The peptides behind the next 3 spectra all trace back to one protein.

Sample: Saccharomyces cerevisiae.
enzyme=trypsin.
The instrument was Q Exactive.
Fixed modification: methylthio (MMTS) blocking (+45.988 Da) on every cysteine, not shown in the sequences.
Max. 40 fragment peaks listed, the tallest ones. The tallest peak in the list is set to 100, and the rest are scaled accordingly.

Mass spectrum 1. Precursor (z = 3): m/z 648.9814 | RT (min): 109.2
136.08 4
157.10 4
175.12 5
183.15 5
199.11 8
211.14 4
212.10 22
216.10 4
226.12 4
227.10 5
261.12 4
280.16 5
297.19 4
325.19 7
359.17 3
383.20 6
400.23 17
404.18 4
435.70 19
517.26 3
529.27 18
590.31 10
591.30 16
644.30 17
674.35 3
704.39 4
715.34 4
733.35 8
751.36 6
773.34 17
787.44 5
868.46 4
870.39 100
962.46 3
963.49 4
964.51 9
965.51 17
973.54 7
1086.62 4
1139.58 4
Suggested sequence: TSSQLSFPNIPEDEPQR, 0.99
Peak annotations:
y1	175.12
int IP-CO	183.15
int PE-CO	199.11
int IP	211.14
int PN	212.10
int SQ	216.10
int PQ	226.12
int PE	227.10
int PNI	325.19
int FPN	359.17
y3-NH3	383.20
y3	400.23
b4	404.18
y7++	435.70
b5	517.26
y4	529.27
y5	644.30
b7-H2O	733.35
b7	751.36
y6	773.34
y7	870.39
b9	962.46

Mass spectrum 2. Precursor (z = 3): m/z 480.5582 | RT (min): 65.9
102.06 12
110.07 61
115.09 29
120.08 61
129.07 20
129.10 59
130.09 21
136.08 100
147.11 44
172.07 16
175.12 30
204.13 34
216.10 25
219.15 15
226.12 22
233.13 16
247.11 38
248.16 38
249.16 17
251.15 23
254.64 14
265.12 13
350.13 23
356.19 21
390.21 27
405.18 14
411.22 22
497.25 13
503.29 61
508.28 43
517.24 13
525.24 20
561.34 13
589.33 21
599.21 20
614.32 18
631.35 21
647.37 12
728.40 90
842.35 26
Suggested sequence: TNSFDM(ox)PQLNTR, 0.99
Peak annotations:
immonium F	120.08
y1	175.12
b2	216.10
int SFD	350.13
y6-NH3++	356.19
y3	390.21
y4	503.29
y5-NH3	614.32
y5	631.35
y6	728.40

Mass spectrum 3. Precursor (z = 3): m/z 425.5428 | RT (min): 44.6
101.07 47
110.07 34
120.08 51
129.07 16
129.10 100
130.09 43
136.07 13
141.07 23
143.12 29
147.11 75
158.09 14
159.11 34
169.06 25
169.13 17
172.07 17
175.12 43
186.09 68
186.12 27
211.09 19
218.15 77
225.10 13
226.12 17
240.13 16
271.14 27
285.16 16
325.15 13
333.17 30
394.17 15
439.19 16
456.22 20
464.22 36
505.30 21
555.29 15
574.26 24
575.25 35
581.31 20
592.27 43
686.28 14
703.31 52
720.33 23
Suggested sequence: ANVGNVQQMDAK, 0.99
Peak annotations:
immonium Q	101.07
y1-H2O	129.10
y1-NH3	130.09
y1	147.11
a2	158.09
b2-NH3	169.06
int GN	172.07
b2	186.09
y2	218.15
int NVG	271.14
b3	285.16
b4-NH3	325.15
y3	333.17
b5-NH3	439.19
b5	456.22
y4	464.22
b6	555.29
y5-H2O	574.26
y5-NH3	575.25
y5	592.27
y6-NH3	703.31
y6	720.33

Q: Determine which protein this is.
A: Protein PAL1 (PAL1, Q05518).

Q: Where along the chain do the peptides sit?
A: TNSFDMPQLNTR (47-58), TSSQLSFPNIPEDEPQR (59-75), ANVGNVQQMDAK (329-340).

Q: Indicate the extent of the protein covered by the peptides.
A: They cover 41 of 499 residues (8%).